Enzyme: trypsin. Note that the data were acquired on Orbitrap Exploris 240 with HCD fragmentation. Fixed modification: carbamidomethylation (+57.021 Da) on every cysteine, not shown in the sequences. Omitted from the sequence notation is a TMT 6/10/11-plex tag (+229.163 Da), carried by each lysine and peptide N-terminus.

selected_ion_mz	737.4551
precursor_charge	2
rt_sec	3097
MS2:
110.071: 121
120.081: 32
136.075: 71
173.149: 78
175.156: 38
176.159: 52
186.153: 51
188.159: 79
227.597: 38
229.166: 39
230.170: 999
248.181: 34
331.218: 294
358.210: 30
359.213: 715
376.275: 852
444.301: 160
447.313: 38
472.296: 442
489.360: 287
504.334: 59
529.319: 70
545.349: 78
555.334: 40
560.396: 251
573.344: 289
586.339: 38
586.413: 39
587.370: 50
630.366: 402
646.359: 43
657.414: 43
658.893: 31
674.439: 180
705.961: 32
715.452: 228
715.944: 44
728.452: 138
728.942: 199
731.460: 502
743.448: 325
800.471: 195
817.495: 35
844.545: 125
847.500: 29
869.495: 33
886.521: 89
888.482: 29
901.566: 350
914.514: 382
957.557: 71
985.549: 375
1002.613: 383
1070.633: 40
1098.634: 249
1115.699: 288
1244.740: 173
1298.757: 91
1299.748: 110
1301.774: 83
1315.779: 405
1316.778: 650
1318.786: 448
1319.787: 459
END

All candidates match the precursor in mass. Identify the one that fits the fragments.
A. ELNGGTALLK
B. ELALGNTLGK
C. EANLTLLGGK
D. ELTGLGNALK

ELTGLGNALK, listed as D.

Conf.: 99%
Identified fragments: 376.275 [y1 +K] | 489.360 [y2 +L] | 560.396 [y3 +A] | 674.439 [y4 +N] | 731.460 [y5 +G] | 844.545 [y6 +L] | 901.566 [y7 +G] | 1002.613 [y8 +T] | 1115.699 [y9 +L] | 359.213 [b1 +E] | 472.296 [b2 +L] | 573.344 [b3 +T] | 630.366 [b4 +G] | 743.448 [b5 +L] | 800.471 [b6 +G] | 914.514 [b7 +N] | 985.549 [b8 +A] | 1098.634 [b9 +L] | 657.414 [y4-NH3] | 555.334 [b3-H2O] | 331.218 [a1] | 444.301 [a2] | 545.349 [a3] | 715.452 [a5] | 886.521 [a7] | 957.557 [a8] | 1070.633 [a9] | 728.452 [precursor-H2O^2+] | 728.942 [precursor-NH3^2+] | 230.170 [tag ion]